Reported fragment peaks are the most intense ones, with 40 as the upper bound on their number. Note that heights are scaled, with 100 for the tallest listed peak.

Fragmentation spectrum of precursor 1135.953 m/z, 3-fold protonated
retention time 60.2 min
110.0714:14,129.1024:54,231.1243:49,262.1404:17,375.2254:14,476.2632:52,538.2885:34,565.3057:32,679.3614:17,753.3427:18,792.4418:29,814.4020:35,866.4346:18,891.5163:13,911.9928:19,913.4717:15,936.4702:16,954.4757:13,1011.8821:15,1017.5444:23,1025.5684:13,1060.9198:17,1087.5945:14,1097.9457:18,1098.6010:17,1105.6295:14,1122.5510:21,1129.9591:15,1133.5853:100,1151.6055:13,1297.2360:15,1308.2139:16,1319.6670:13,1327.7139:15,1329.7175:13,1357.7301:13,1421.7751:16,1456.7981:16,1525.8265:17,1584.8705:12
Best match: DLKHANIVTLHDIIHTEKSLTLVFEYLDK
Probability: 99%
Modifications: none | Chemical formula: C156H249N39O46 | Calculated monoisotopic mass: 3404.8344 Da | Share of listed intensity explained: 48% | Backbone bonds with an ion: 15 of 28 | From protein: Cyclin-dependent kinase 16 (CDK16, Q00536) | Species: Homo sapiens | Measured neutral mass: 3404.837 Da | Stretches of unproven order: D1-H4, T9-L10, H11-D12, H15-T16, E17-K18, S19-L22, F24-E25, D28-K29
Marked peaks:
110.07: imm(H)
129.10: y(1)-18
262.14: y(2)
375.23: y(3)
476.26: b(4)-18
538.29: y(4)
565.31: b(5)
679.36: b(6)
792.44: b(7)
814.40: y(6)
891.52: b(8)
911.99: y(15)^2
913.47: y(7)
1105.63: b(10)
1129.96: precursor-18^3
1327.71: y(11)
1357.73: b(12)
1456.80: y(25)^2
1584.87: y(13)

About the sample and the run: The sample comes from Homo sapiens. The digesting enzyme was trypsin. Fragmentation | HCD.